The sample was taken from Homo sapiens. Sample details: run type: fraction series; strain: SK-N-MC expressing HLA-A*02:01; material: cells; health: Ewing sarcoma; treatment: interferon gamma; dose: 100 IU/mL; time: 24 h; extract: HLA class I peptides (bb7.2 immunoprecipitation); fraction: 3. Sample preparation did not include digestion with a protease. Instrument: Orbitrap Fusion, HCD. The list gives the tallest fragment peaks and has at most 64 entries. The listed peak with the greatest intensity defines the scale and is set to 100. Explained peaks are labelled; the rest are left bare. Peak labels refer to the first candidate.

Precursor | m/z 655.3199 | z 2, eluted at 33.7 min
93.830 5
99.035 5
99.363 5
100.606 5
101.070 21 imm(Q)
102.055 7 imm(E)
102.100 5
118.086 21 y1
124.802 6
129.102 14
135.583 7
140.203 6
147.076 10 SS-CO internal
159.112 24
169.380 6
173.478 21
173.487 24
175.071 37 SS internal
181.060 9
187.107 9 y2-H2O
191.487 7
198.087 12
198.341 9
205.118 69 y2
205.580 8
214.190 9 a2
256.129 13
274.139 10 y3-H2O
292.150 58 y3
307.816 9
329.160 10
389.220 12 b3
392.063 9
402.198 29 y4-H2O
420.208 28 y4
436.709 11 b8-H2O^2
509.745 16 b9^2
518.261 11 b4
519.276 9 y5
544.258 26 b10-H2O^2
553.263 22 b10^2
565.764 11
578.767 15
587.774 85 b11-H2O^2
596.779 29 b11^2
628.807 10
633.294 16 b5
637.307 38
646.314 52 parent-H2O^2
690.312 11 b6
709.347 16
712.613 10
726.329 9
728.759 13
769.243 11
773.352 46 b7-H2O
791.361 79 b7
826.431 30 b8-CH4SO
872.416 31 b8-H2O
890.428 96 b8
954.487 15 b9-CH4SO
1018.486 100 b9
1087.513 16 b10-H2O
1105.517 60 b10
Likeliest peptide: KLM(+15.99)EDGTVQSSV
Certainty: 99%
Precursor error: +1.6 ppm; Cleavages seen: 9 of 11; Protein's organism: Homo sapiens; Neutral mass: 1308.625 Da; Order not fixed by the main ion series: K1-M3